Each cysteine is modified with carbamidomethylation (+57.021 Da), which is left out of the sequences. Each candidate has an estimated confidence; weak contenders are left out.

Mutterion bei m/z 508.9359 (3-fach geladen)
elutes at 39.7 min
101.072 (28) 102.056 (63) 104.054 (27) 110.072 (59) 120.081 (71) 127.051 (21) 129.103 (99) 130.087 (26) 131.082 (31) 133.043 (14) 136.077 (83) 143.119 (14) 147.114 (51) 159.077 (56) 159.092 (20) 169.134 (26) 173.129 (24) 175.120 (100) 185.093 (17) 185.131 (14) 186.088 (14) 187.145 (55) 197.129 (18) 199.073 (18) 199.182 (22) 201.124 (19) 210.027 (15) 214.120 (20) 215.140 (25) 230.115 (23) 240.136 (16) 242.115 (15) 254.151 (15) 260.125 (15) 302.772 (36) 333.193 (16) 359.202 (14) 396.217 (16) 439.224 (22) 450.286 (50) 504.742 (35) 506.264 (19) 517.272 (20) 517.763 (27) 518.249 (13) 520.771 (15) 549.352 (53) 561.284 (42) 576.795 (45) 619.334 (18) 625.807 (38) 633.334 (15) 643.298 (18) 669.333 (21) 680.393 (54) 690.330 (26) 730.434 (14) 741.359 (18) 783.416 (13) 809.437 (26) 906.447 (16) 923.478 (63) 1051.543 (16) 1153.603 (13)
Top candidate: TGTLTQNEMVFKR 0.99
Monoisotopic mass: 1523.7766 Da; Explained intensity: 42%; Bond coverage: 10 of 12; Order not fixed by the main ion series: T1-G2, F11-K12
Identified fragments: {"imm(Q)": 101.072, "imm(E)": 102.056, "imm(M)": 104.054, "imm(F)": 120.081, "a(2)+": 131.082, "b(2)+": 159.077, "y(1)+": 175.120, "b(3)-H2O+": 242.115, "b(3)+": 260.125, "y(6)-H2O++": 396.217, "y(3)+": 450.286, "y(8)-H2O++": 517.272, "y(8)-NH3++": 517.763, "y(4)+": 549.352, "y(9)++": 576.795, "y(10)++": 633.334, "y(5)+": 680.393, "y(6)+": 809.437, "y(7)-NH3+": 906.447, "y(7)+": 923.478, "y(8)+": 1051.543}

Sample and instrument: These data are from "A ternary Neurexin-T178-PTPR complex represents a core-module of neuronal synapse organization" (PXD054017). Species in the dataset: Mus musculus and Rattus norvegicus. Peptides were generated by digestion with trypsin. The fragmentation method was HCD.